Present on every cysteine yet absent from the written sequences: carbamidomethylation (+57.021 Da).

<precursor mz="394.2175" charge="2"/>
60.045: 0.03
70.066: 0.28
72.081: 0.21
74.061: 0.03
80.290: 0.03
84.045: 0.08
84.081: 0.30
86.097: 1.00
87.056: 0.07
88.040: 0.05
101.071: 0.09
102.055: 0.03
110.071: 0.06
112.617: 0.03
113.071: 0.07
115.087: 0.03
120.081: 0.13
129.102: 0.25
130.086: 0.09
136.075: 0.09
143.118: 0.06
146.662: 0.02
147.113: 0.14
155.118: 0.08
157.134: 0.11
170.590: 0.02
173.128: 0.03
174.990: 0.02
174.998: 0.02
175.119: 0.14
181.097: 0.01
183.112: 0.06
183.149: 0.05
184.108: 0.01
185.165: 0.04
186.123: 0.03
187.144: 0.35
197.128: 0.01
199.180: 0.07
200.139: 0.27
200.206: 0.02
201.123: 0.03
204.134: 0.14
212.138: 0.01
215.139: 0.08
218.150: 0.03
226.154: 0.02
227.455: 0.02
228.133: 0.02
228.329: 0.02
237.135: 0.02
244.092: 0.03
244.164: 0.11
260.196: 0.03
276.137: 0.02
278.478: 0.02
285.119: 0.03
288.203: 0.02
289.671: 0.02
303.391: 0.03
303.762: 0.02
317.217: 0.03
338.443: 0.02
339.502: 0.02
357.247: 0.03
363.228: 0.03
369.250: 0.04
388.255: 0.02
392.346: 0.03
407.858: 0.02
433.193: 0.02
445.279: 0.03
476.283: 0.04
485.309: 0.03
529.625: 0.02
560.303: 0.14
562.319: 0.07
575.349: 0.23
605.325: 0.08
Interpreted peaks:
84.08,Imm-K-NH3
86.10,Imm-L/I
87.06,a1
88.04,Imm-D
129.10,y1-H2O
130.09,y1-NH3
147.11,y1
186.12,y2-H2O
200.14,a2
204.13,y2
228.13,b2
244.09,int. GDA
317.22,y3
388.26,y4
560.30,y6
Matches:
1) NLGDAIGK, 98%
Modified residues: none
Elemental formula: C33H58N10O12
Error: -4.0 ppm
Explained intensity: 42%
Residues the ladder does not order: N1-L2, G3-D4

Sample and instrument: The material is from Schistosoma mansoni. The digest was prepared with trypsin. Tandem mass spectra were obtained on Q Exactive HF.